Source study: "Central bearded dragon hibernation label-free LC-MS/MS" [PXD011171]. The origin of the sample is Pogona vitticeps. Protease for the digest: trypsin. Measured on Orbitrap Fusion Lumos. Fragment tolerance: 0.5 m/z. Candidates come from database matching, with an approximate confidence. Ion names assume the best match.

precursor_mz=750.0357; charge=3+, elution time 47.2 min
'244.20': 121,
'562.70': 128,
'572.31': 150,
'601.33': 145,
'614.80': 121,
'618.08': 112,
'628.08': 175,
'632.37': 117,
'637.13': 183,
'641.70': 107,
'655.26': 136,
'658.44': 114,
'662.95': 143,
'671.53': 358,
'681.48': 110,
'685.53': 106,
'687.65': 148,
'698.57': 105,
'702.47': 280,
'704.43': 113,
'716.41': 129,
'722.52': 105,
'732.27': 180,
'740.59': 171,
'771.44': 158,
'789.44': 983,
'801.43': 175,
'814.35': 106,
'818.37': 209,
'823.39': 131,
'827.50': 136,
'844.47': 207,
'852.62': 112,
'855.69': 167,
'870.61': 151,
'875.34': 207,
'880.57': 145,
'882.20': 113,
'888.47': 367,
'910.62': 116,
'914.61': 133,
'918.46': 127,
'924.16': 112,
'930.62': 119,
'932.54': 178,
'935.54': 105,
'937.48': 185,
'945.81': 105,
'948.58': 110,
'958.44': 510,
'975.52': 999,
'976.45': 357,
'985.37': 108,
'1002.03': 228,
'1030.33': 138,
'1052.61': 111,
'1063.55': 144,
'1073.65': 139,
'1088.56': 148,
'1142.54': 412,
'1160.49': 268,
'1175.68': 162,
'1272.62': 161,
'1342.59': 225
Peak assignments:
| m/z | ion |
|---|---|
| 244.20 | y2 |
| 601.33 | y5 |
| 637.13 | y12++ or b12++ |
| 687.65 | y13++ |
| 702.47 | y6 |
| 771.44 | y7-H2O |
| 789.44 | y7 |
| 818.37 | b7 |
| 875.34 | b8 |
| 888.47 | y8 |
| 958.44 | b9-H2O |
| 975.52 | y9 |
| 1088.56 | y10 |
| 1142.54 | b11-H2O |
| 1160.49 | b11 |
| 1175.68 | y11 |
| 1272.62 | y12 |
| 1342.59 | b13-H2O |
Potential peptides:
1. METTHAFGTPSISVSTQQTPK - 99%
Modifications: none | Calculated mass: 2247.0841 Da | Share of listed intensity explained: 46% | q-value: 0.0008 | Observed mass: 2247.085 Da | Residues the ladder does not order: M1-F7, Q17-T19, P20-K21